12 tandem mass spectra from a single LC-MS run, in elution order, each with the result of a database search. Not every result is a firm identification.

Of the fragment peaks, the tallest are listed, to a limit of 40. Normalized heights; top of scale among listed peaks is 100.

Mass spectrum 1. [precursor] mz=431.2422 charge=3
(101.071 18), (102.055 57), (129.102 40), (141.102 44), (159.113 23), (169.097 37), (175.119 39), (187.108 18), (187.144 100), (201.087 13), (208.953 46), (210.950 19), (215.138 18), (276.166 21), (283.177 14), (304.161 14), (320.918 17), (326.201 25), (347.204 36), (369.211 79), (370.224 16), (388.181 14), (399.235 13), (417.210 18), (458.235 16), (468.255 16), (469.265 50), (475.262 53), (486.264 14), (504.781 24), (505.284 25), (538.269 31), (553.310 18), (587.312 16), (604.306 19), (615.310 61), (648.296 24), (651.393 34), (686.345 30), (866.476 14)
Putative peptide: VSPAAGASPGKPPR
Conf.: 0.90
Elemental formula: C56H94N18O17; Species: Macaca mulatta
Assignments: {"159.113": "a2+", "169.097": "b2-H2O+", "175.119": "y1+", "187.108": "b2+", "283.177": "int(PGK)", "326.201": "y6++", "369.211": "y12+++", "469.265": "y10++", "504.781": "y11++", "505.284": "y11++ 13C", "553.310": "y12++", "651.393": "y6+", "866.476": "y9+"}

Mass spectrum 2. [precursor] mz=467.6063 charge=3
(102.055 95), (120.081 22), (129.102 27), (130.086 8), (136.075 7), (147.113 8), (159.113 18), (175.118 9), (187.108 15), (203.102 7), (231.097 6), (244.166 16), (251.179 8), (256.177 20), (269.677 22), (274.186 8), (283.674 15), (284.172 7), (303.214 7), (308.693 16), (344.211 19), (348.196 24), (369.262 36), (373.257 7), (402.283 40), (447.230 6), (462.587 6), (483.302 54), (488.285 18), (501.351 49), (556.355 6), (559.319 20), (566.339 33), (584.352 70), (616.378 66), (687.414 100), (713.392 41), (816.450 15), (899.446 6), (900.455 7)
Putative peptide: RVLNTEADVVRK at M+1
Conf.: 0.99
Elemental formula: C59H106N20O19
Assignments: {"102.055": "Imm-E", "120.081": "b2-NH3++", "129.102": "y1-H2O+", "130.086": "y1-NH3+", "147.113": "y1+", "203.102": "int(TE-CO)", "231.097": "int(TE)", "251.179": "y4++", "256.177": "b2+", "283.674": "b5-H2O++", "303.214": "y2+", "308.693": "y5++", "344.211": "y6++", "348.196": "b6-H2O++", "369.262": "b3+", "402.283": "y3+", "483.302": "b4+", "501.351": "y4+", "556.355": "a5+", "566.339": "b5-H2O+", "584.352": "b5+", "616.378": "y5+", "687.414": "y6+", "713.392": "b6+", "816.450": "y7+"}

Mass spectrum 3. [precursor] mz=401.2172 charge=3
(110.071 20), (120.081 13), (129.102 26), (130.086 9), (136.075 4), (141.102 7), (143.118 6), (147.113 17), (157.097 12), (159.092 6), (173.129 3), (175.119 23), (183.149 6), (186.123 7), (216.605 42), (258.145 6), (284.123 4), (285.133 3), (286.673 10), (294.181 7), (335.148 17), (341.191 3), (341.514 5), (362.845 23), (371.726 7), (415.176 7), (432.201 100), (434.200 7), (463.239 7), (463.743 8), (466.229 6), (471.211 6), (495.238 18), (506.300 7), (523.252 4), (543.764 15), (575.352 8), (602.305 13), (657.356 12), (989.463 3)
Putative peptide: VDK(cam)TVGLPC(cam)R
Conf.: 0.65
Assignments: {"129.102": "int(VG-CO)", "157.097": "int(VG)", "175.119": "y1+", "216.605": "y3++", "258.145": "int(TVG)", "335.148": "y2+", "415.176": "y3-NH3+", "432.201": "y3+", "602.305": "y5+", "657.356": "b6+"}

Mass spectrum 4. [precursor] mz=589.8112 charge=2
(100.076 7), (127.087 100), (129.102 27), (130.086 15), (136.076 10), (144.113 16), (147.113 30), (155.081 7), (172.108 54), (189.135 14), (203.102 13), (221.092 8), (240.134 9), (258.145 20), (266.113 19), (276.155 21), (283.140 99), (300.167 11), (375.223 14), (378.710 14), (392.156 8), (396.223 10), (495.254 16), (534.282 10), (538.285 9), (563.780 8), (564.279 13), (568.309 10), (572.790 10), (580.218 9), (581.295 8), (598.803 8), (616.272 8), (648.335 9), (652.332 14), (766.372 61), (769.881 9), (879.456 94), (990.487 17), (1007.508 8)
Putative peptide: (carb)-KQINNYVEK
Conf.: 0.90
Elemental formula: C51H83N15O17
Assignments: {"129.102": "y1-H2O+", "130.086": "y1-NH3+", "136.076": "Imm-Y", "144.113": "a1+", "147.113": "y1+", "172.108": "b1+", "258.145": "y2-H2O+", "276.155": "y2+", "283.140": "b2-NH3+", "300.167": "b2+", "375.223": "y3+", "392.156": "int(NNY)", "396.223": "b3-NH3+", "495.254": "y8-H2O++", "538.285": "y4+", "581.295": "precursor-NH3++", "652.332": "y5+", "766.372": "y6+", "879.456": "y7+", "990.487": "y8-NH3+", "1007.508": "y8+"}

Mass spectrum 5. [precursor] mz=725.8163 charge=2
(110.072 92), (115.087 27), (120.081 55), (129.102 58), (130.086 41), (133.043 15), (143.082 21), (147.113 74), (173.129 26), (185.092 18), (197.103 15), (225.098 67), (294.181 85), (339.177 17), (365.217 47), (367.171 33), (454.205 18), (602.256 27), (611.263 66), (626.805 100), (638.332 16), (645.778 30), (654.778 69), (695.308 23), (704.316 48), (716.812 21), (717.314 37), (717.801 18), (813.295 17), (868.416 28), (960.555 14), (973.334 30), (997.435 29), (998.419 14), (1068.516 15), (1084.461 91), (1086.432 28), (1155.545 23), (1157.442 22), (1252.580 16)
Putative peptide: (carb)-VSHSEDDC(cam)IAFK
Conf.: 0.75
Assignments: {"110.072": "Imm-H", "115.087": "a1+", "120.081": "Imm-F", "129.102": "y1-H2O+", "130.086": "y1-NH3+", "133.043": "Imm-C(cam)", "143.082": "b1+", "147.113": "y1+", "197.103": "int(SH-CO)", "225.098": "int(SH)", "294.181": "y2+", "339.177": "a3+", "365.217": "y3+", "367.171": "b3+", "454.205": "b4+", "602.256": "y10-H2O++", "611.263": "y10++", "638.332": "y5+", "645.778": "y11-H2O++", "654.778": "y11++", "716.812": "precursor-H2O++", "717.314": "precursor-H2O++ 13C", "813.295": "b7+", "973.334": "b8+", "997.435": "y8+", "1084.461": "y9+", "1157.442": "b10+"}

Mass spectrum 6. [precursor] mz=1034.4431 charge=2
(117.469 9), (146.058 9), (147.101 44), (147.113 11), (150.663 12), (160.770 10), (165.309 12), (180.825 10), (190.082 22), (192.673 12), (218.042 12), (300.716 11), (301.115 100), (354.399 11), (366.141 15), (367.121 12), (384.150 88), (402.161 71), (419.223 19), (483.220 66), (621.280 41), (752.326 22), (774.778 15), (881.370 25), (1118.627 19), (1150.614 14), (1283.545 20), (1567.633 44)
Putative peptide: GDQTVSDNELQEMSDQGSK
Conf.: 0.90
Elemental formula: C80H130N24O38S; Species: Macaca mulatta
Assignments: {"147.113": "y1+", "301.115": "b3+", "384.150": "b4-H2O+", "402.161": "b4+", "419.223": "y4+", "483.220": "b5-H2O+", "621.280": "y6+", "752.326": "y7+", "881.370": "y8+", "1567.633": "y14+"}

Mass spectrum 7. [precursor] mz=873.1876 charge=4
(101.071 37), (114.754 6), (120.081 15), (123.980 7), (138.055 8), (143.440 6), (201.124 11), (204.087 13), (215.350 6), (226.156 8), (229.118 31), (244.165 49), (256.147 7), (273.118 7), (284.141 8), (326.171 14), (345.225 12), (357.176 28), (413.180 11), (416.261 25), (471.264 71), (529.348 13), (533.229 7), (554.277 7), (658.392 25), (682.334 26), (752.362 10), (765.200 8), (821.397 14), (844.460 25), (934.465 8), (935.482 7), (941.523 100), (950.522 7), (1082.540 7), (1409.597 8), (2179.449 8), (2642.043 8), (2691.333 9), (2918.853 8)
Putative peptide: VEQPVEPETEPELRQQAEGQSGQPWELALGR at M+2
Conf.: 0.85
Elemental formula: C150H235N43O53
Assignments: {"101.071": "Imm-Q", "201.124": "a2+", "229.118": "b2+", "256.147": "int(PW-CO)", "273.118": "int(GQS)", "284.141": "int(PW)", "326.171": "int(PVE)", "345.225": "y3+", "357.176": "b3+", "413.180": "int(PWE)", "416.261": "y4+", "471.264": "y8++", "529.348": "y5+", "658.392": "y6+", "682.334": "b6+", "844.460": "y7+", "941.523": "y8+", "2691.333": "y24-H2O+"}

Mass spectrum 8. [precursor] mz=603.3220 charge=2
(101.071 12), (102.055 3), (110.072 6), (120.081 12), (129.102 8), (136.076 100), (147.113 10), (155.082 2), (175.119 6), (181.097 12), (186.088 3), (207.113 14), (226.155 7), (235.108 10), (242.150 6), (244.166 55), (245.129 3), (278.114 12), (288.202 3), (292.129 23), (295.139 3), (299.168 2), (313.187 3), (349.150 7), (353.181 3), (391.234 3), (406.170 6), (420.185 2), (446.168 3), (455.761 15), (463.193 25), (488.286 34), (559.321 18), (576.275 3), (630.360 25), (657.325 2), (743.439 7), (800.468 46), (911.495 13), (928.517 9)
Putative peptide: (carb)-AYQGLAAPFPK
Conf.: 0.85
Elemental formula: C57H84N14O15
Assignments: {"101.071": "Imm-Q", "120.081": "Imm-F", "129.102": "y1-H2O+", "136.076": "Imm-Y", "147.113": "y1+", "186.088": "int(QG)", "226.155": "y2-H2O+", "242.150": "int(GLA)", "244.166": "y2+", "245.129": "int(PF)", "278.114": "b2+", "292.129": "int(YQ)", "299.168": "int(QGL)", "313.187": "int(GLAA)", "349.150": "int(YQG)", "391.234": "y3+", "406.170": "b3+", "446.168": "b4-NH3+", "463.193": "b4+", "488.286": "y4+", "559.321": "y5+", "576.275": "b5+", "630.360": "y6+", "743.439": "y7+", "800.468": "y8+", "911.495": "y9-NH3+", "928.517": "y9+"}

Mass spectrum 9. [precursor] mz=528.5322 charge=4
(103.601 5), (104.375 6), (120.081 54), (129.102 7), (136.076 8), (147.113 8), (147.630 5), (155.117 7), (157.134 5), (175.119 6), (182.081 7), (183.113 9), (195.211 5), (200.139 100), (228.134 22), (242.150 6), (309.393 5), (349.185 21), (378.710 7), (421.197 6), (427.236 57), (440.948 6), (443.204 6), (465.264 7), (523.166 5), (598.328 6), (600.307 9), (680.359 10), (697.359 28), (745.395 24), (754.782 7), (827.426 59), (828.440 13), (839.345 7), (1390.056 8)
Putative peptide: RAALEGFLAALQGDPPQAER at M+1
Conf.: 0.90
Elemental formula: C92H148N28O29
Assignments: {"120.081": "Imm-F", "175.119": "y1+", "349.185": "y6++", "465.264": "b9++", "598.328": "b6+", "600.307": "y5+", "697.359": "y6+", "745.395": "b7+"}

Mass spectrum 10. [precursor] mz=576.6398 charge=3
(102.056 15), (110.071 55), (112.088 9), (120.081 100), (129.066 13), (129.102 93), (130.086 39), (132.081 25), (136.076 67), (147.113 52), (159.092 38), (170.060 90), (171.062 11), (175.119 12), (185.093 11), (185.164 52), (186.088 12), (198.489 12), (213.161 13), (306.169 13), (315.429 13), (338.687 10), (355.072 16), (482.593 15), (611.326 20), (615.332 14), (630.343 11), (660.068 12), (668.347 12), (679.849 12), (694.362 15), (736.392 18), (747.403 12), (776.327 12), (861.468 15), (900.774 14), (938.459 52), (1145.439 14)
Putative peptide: AGGALELLLAEGPGPAGGR with a sodium ion in place of a proton (+21.982 Da); the site is not settled
Conf.: 0.40
Assignments: {"102.056": "Imm-E", "112.088": "Imm-R-NH3", "129.066": "b2+", "175.119": "y1+", "186.088": "b3+", "306.169": "y7++", "611.326": "y7+", "615.332": "y13++", "668.347": "y8+", "679.849": "y14++", "736.392": "y15++"}

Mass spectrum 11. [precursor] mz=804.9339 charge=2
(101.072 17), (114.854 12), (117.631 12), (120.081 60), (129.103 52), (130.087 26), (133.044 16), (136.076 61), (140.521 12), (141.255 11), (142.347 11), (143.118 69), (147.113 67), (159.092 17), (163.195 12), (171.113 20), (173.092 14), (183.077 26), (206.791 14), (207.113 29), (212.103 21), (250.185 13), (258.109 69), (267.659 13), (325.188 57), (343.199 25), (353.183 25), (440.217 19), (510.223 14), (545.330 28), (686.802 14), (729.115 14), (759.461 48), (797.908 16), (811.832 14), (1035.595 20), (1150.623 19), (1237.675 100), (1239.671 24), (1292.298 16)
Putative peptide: EAGISDYLTIGELVK at M+1
Conf.: 0.99
Elemental formula: C72H118N16O25
Assignments: {"129.103": "y1-H2O+", "130.087": "y1-NH3+", "136.076": "Imm-Y", "143.118": "int(GI-CO)", "147.113": "y1+", "171.113": "int(GI)", "173.092": "a2+", "183.077": "b2-H2O+", "258.109": "b3+", "353.183": "b4-H2O+", "440.217": "b5-H2O+", "545.330": "y5+", "759.461": "y7+", "1237.675": "y11+"}

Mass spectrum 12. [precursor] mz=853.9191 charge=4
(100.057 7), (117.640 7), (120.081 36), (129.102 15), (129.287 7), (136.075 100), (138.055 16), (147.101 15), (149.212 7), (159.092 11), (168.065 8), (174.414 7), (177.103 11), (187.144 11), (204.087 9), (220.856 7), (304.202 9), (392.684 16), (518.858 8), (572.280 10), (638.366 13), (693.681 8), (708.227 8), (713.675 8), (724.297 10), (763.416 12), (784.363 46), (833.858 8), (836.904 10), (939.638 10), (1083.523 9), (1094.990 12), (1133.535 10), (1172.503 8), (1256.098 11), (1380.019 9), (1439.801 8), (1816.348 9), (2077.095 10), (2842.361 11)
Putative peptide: RVPDGLPSALEQLYMEHNNVYTVPDSYFR at M+2
Conf.: 0.45
Other contenders: RVPDGLPSALEQLYMEHNN(deam)VYTVPDSYFR at M+1 (0.10); RVPDGLPSALEQLYMEHN(deam)NVYTVPDSYFR at M+1 (0.05)
The 1 Da shift has two readings: isotope or deamidation.
Assignments, taking the likeliest candidate: {"120.081": "b2-NH3++", "136.075": "Imm-Y", "392.684": "y6++", "572.280": "y4+", "638.366": "b6+", "784.363": "y6+", "1256.098": "b22-NH3++"}

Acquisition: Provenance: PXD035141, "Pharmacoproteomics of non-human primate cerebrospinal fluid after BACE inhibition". The sample was prepared from Macaca mulatta. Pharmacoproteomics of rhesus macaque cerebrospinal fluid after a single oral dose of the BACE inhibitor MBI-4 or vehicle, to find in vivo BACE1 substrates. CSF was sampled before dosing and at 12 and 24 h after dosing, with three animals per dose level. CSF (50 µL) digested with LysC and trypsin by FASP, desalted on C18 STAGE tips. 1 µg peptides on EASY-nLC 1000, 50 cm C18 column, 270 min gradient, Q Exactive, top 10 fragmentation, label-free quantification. Recorded for this sample: material: cerebrospinal fluid. Digestion: trypsin. The peptide ions were fragmented by HCD; the mass spectrometer was Q Exactive.